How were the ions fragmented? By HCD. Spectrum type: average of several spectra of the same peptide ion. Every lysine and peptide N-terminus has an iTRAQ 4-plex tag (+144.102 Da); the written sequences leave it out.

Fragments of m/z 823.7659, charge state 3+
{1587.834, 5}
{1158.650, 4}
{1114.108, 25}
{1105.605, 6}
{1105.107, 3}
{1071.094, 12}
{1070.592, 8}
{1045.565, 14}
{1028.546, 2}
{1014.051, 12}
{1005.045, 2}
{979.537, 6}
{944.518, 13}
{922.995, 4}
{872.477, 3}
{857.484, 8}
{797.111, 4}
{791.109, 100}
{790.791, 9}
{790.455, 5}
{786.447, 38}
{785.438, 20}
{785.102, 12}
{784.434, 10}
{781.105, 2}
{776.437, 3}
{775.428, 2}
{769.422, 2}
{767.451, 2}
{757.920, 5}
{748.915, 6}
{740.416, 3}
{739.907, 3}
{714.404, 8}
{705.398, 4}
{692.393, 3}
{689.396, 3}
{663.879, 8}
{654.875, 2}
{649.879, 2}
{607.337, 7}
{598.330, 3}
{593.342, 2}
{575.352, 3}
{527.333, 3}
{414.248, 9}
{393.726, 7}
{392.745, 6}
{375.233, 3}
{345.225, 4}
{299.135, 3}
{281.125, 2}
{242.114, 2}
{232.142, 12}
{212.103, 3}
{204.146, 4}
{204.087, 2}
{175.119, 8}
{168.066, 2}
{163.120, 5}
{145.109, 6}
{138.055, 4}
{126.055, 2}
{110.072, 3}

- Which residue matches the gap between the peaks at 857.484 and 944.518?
  Observed 87.034, residue mass 87.032, matched to serine (S).

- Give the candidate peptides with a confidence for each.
  SIS(ph)LTRPGSSTLTSAPNSILSR
Est. probability: 95%

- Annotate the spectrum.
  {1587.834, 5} [y(16)]
{1158.650, 4} [y(11)]
{1114.108, 25} [unassigned]
{1105.605, 6} [unassigned]
{1105.107, 3} [unassigned]
{1071.094, 12} [y(21)-H3PO4^2+ iso1]
{1070.592, 8} [y(21)-H3PO4^2+]
{1045.565, 14} [y(10)]
{1028.546, 2} [y(10)-NH3]
{1014.051, 12} [y(20)-H3PO4^2+]
{1005.045, 2} [unassigned]
{979.537, 6} [unassigned]
{944.518, 13} [y(9)]
{922.995, 4} [y(18)^2+]
{872.477, 3} [y(17)^2+]
{857.484, 8} [y(8)]
{797.111, 4} [unassigned]
{791.109, 100} [precursor-H3PO4^3+]
{790.791, 9} [unassigned]
{790.455, 5} [unassigned]
{786.447, 38} [y(7)]
{785.438, 20} [unassigned]
{785.102, 12} [unassigned]
{784.434, 10} [unassigned]
{781.105, 2} [unassigned]
{776.437, 3} [unassigned]
{775.428, 2} [unassigned]
{769.422, 2} [y(7)-NH3]
{767.451, 2} [unassigned]
{757.920, 5} [b(14)-H3PO4^2+]
{748.915, 6} [unassigned]
{740.416, 3} [unassigned]
{739.907, 3} [unassigned]
{714.404, 8} [b(13)-H3PO4^2+]
{705.398, 4} [unassigned]
{692.393, 3} [unassigned]
{689.396, 3} [y(6)]
{663.879, 8} [b(12)-H3PO4^2+]
{654.875, 2} [unassigned]
{649.879, 2} [unassigned]
{607.337, 7} [b(11)-H3PO4^2+]
{598.330, 3} [unassigned]
{593.342, 2} [unassigned]
{575.352, 3} [y(5)]
{527.333, 3} [b(4)-H3PO4]
{414.248, 9} [b(3)-H3PO4]
{393.726, 7} [y(7)^2+]
{392.745, 6} [b(6)-H3PO4^2+]
{375.233, 3} [y(3)]
{345.225, 4} [b(2)]
{299.135, 3} [internal-PNS]
{281.125, 2} [internal-PNS-H2O]
{242.114, 2} [internal-PGS]
{232.142, 12} [b(1)]
{212.103, 3} [internal-PN]
{204.146, 4} [a(1)]
{204.087, 2} [unassigned]
{175.119, 8} [y(1)]
{168.066, 2} [unassigned]
{163.120, 5} [unassigned]
{145.109, 6} [whole tag]
{138.055, 4} [unassigned]
{126.055, 2} [unassigned]
{110.072, 3} [unassigned]

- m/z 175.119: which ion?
  m/z 175.119: y(1), the last residue (R), charge 1+.

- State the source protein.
  Pleckstrin homology domain-containing family A member 2 (Plekha2, Q9ERS5), residues 312 to 333.

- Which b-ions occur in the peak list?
  b1 and b2.